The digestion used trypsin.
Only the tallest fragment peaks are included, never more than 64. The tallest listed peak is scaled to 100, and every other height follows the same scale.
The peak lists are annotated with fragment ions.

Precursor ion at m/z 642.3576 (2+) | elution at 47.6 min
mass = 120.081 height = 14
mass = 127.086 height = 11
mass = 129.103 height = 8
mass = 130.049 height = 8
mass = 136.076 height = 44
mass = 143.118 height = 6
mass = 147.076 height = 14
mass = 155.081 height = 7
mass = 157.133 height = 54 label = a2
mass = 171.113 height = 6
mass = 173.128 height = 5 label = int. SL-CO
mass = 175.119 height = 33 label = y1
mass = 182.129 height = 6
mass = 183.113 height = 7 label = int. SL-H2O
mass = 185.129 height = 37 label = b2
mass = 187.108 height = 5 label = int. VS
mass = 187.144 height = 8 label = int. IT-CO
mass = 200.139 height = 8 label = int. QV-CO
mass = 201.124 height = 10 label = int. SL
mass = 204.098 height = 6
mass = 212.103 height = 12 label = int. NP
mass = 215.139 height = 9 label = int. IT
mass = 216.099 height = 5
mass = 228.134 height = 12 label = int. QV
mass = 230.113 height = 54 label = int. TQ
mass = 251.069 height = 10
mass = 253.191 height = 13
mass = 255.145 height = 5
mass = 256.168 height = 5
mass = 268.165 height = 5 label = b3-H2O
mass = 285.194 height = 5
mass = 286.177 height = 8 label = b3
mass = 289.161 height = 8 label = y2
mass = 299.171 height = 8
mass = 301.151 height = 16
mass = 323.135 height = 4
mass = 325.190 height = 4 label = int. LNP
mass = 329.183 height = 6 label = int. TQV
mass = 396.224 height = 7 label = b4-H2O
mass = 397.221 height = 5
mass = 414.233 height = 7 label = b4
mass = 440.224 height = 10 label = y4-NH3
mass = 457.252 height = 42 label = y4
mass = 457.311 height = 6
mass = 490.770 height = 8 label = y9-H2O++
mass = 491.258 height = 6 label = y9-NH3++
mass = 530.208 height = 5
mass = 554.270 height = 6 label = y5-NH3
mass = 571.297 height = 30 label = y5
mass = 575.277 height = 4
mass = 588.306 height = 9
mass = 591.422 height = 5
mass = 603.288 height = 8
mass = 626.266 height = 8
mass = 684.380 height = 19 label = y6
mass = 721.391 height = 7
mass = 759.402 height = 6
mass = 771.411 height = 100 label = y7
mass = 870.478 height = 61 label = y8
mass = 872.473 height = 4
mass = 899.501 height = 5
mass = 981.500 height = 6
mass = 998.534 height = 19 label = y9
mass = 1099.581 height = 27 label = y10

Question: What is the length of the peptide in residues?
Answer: Length: 12 residues.

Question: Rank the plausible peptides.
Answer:
1. AITQVSLNPANR [very strong, 99%]

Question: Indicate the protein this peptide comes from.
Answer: WD repeat-containing protein 75 second beta-propeller domain-containing protein (PTSG_04612, F2U7X8, Salpingoeca rosetta), residues 50 to 61.